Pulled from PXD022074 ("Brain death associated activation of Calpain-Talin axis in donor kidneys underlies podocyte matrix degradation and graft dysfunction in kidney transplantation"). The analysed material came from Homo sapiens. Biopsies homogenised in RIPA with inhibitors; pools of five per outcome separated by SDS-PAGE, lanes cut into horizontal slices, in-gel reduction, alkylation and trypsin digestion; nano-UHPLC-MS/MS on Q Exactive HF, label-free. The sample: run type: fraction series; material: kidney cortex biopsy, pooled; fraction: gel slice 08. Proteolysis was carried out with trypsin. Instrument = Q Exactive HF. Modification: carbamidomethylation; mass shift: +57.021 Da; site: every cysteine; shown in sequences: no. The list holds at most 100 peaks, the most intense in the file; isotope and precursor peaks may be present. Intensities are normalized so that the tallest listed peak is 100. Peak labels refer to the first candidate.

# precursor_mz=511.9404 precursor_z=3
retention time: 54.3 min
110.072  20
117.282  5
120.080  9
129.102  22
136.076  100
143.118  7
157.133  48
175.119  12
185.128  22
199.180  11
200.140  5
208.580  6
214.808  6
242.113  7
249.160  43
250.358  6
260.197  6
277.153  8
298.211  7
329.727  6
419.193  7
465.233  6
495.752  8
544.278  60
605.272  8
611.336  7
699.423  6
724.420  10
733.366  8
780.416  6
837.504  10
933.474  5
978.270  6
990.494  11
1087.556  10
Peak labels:
136.076	imm(Y)
544.278	y9++
249.160	a2
175.119	y1
990.494	y8
1087.556	y9
277.153	b2
495.752	y8++
605.272	y4
733.366	y5
242.113	int. PGS
419.193	y3
933.474	y7
Call: YLGLPGSLKWEDR (0.99)
Mods: none | Molecular formula: C71H108N18O20 | Matched intensity: 55% | Protein match: Mannosyl-oligosaccharide glucosidase (MOGS, Q13724) | Protein positions: 297-309 | Organism: Homo sapiens | Order not shown by the fragments: Y1-L2, G3-L4, S7-L8, E11-D12